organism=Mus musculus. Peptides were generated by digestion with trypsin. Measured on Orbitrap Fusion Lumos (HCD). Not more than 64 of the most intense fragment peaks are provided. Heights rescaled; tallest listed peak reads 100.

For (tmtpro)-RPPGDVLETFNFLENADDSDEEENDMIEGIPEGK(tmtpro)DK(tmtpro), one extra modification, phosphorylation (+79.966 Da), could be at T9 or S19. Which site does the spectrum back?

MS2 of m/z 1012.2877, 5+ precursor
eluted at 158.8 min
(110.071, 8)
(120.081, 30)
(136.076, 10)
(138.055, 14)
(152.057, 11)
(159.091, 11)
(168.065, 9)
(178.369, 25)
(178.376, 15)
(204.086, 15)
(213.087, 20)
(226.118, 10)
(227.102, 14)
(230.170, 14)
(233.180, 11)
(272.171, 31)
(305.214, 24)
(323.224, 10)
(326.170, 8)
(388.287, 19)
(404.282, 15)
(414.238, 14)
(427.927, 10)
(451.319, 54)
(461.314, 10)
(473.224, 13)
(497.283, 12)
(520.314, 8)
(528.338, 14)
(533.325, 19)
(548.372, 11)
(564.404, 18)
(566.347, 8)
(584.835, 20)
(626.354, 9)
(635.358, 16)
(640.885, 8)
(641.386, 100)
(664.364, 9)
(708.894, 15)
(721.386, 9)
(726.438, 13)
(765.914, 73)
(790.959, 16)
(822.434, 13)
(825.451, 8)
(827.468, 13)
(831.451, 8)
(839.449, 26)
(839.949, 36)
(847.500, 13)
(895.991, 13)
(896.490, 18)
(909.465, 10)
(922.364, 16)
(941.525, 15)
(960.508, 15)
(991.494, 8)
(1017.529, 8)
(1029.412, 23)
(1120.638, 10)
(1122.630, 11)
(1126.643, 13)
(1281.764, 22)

Checked against b9(2+) at 635.358, b11(2+) at 765.914 and b12(2+) at 839.449: S19 fits, no fit for T9. With the modification at S19, the peptide reads (tmtpro)-RPPGDVLETFNFLENADDS(ph)DEEENDMIEGIPEGK(tmtpro)DK(tmtpro).

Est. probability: 99%
Peak labels: 120.081 -> F immonium | 227.102 -> internal PE | 305.214 -> cleaved tag | 414.238 -> b5(2+) | 427.927 -> y6(3+) | 451.319 -> y1 | 461.314 -> b1 | 520.314 -> b7(2+) | 528.338 -> y4(2+) | 566.347 -> y2 | 584.835 -> b8(2+) | 626.354 -> b9-H2O(2+) | 635.358 -> b9(2+) | 641.386 -> y6(2+) | 708.894 -> b10(2+) | 726.438 -> y8(2+) | 765.914 -> b11(2+) | 790.959 -> y9(2+) | 827.468 -> b5 | 831.451 -> internal PEGK(tmtpro)D | 839.449 -> b12(2+) | 839.949 -> b12(2+) isotope | 847.500 -> y10(2+) | 895.991 -> b13(2+) | 896.490 -> b13(2+) isotope | 960.508 -> b14(2+) | 1017.529 -> b15(2+) | 1281.764 -> y6